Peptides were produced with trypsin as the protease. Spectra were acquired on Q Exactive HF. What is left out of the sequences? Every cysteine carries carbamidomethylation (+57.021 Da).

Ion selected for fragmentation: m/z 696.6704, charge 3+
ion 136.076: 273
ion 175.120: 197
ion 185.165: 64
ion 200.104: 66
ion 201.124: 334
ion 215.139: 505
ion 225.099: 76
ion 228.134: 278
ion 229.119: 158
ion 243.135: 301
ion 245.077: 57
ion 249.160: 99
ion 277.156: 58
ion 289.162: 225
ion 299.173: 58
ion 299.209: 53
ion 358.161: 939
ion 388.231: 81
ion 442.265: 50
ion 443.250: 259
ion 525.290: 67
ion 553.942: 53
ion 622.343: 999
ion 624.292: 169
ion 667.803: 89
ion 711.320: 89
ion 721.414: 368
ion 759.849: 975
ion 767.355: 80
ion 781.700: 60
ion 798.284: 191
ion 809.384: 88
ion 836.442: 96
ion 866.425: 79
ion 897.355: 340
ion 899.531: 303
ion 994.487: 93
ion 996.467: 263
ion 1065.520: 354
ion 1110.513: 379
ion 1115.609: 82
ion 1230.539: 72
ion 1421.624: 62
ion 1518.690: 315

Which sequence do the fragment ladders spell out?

The precursor sits at m/z 696.6704 with charge 3+, so the neutral mass is 2086.989 Da.

y series (read from the C-terminus; start 19.018, water plus a proton):
y1 175.120: +156.102 = R
y2 289.162: +114.042 = N
y3 388.231: +99.069 = V
y4 525.290: +137.059 = H
y5 622.343: +97.053 = P
y6 721.414: +99.071 = V
y7 836.442: +115.028 = D
y8 996.467: +160.025 = C(+57.02)
y9 1110.513: +114.046 = N
y(n) 1421.624: +311.111 = a stretch of undetermined residues
y(n) 1518.690: +97.066 = P
Interval from the last y ion to the full peptide (MH+): 569.31 = a stretch of undetermined residues

From the N-terminus, the b series, with one proton (1.007) as its origin:
b2 243.135: +242.128 = a gap that fits E + L/I, or K + N (order open)
b3 358.161: +115.026 = D

The complement of y 1518.690 lies 212.15 from b 358.161: a gap that fits L/I + V (order open)

Result: [242.128]D[212.15]P[311.111]NCDVPHVNR, incomplete where a mass is shown.

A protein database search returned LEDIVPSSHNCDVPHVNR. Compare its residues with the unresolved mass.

The gap of 242.128 is LE, calculated 242.127.
The gap of 212.15 is IV, calculated 212.152.
The gap of 311.111 is SSH, calculated 311.123.
The peptide's calculated mass is 2086.985 Da.

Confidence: confident
Annotated peaks: 622.343: y5; 759.849: y13^2; 358.161: b3; 215.139: a2; 1110.513: y9; 721.414: y6; 201.124: internal DI-CO; 1518.690: y13; 243.135: b2; 996.467: y8; 289.162: y2; 175.120: y1; 624.292: y10^2; 229.119: internal DI; 836.442: y7; 711.320: y12^2; 667.803: y11^2; 809.384: y14^2; 388.231: y3; 225.099: internal SH; 1230.539: y10-NH3; 525.290: y4; 1421.624: y12; 245.077: internal ED